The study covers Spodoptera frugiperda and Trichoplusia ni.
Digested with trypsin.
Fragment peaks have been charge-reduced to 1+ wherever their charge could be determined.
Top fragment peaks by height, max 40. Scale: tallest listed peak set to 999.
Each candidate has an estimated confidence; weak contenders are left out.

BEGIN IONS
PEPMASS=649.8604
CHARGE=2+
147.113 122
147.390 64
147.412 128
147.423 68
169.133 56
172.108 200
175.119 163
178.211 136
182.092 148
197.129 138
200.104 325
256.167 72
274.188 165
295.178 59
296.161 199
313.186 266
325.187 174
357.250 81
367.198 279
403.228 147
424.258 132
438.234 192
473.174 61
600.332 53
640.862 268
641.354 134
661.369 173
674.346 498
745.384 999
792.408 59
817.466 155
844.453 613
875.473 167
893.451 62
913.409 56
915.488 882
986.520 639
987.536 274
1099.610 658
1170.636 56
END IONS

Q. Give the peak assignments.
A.
y1 175.119
y2 274.188
y3 403.228
y6 674.346
y7 745.384
y8 844.453
y9 915.488
y10 986.520
y11 1099.610
y12 1170.636
b2 200.104
b3 313.186
b2-H2O 182.092
b3-H2O 295.178
b3-NH3 296.161
b4-NH3 367.198
b5-NH3 438.234
a2 172.108
ALA internal 256.167

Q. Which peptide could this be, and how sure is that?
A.
1. QALAAVAGVDEVR, probable, 90%